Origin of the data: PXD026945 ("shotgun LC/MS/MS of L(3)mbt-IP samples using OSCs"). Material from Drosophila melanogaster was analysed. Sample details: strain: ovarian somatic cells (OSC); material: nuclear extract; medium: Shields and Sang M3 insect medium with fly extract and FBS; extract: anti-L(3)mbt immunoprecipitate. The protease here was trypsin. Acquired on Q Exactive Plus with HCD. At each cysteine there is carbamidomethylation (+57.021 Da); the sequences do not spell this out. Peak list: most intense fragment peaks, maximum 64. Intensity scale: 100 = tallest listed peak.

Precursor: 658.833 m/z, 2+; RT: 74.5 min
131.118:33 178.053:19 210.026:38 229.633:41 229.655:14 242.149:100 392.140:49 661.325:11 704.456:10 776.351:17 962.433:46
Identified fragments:
242.149 b2
661.325 y6
776.351 y7
962.433 y8
Top hit: LQIWDTAGQER (confidence 0.45); LQLWDTAGQER (confidence 0.45)
Leucine and isoleucine cannot be told apart here.
Neutral mass: 1315.651 Da